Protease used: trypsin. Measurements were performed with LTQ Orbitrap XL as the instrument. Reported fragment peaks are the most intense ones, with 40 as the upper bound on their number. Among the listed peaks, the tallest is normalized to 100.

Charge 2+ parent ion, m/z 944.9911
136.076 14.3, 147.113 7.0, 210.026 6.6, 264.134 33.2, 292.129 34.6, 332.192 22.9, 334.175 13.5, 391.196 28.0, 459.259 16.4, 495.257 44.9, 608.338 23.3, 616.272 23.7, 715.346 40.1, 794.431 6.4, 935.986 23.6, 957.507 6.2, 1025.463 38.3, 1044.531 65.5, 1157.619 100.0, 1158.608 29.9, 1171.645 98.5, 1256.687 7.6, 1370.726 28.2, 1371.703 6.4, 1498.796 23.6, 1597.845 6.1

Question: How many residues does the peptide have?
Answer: Length: 16 residues.

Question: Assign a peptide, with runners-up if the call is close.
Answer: QYVQNVLSYSVIYGQK [99%]

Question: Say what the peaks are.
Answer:
136.076	Imm-Y
147.113	y1
264.134	a2
292.129	b2
332.192	y3
334.175	int IYG
391.196	b3
495.257	y4
608.338	y5
616.272	b5-NH3
715.346	b6-NH3
794.431	y7
935.986	p-H2O^2
957.507	y8
1044.531	y9
1157.619	y10
1256.687	y11
1370.726	y12
1498.796	y13
1597.845	y14

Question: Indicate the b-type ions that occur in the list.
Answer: b2 and b3.

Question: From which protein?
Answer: Soluble lytic transglycosylase (PP_2130, Q88L07), residues 624 to 639.

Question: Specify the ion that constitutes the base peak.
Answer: m/z: 1157.619 | Ion: y10 | Description: the last 10 residues (LSYSVIYGQK), charge 1+

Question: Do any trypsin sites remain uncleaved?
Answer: No missed cleavages.